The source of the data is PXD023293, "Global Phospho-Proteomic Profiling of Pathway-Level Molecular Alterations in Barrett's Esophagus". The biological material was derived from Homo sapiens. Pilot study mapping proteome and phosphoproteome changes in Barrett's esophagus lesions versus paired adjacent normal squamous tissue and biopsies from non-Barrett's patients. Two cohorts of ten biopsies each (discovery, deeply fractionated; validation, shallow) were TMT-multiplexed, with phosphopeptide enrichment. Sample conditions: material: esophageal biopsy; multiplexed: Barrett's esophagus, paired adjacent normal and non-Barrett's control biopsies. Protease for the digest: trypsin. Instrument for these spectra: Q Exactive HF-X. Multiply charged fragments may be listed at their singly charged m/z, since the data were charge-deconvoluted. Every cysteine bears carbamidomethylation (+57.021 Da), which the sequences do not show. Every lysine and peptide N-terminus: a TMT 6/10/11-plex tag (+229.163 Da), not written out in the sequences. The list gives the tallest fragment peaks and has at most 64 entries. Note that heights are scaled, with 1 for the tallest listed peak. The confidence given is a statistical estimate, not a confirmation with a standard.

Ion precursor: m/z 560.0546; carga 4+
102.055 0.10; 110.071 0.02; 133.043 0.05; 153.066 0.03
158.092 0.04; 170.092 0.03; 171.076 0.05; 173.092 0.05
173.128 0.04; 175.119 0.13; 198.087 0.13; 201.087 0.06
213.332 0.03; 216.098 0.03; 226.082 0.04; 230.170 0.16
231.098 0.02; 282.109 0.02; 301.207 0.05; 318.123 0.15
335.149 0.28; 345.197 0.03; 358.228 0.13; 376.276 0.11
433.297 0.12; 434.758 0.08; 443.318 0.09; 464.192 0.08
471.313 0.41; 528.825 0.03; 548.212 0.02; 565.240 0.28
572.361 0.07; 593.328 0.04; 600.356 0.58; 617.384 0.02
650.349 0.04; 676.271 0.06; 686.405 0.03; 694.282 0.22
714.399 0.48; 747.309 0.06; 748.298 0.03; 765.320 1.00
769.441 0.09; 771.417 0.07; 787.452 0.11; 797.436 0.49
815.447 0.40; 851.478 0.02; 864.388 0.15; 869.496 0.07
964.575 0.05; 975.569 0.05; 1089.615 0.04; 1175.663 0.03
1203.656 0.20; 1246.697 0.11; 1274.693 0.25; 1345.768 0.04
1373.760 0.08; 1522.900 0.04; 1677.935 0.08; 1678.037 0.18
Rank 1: DICKGGNAVVDGCGK - fairly high
Modifications: only the fixed ones
Calculated mass: 2236.1913 Da
Mass error: -0.9 ppm
Bonds covered: 10 of 14
Stretches of unproven order: I2-K4, V10-D11
Ion assignments:
| m/z | ion |
|---|---|
| 133.043 | immonium C(cam) |
| 230.170 | cleaved tag |
| 345.197 | b1 |
| 376.276 | y1 |
| 433.297 | y2 |
| 593.328 | y3 |
| 650.349 | y4 |
| 975.569 | b4 |
| 1089.615 | b6 |
| 1175.663 | a7 |
| 1203.656 | b7 |
| 1246.697 | a8 |
| 1274.693 | b8 |
| 1345.768 | a9 |
| 1373.760 | b9 |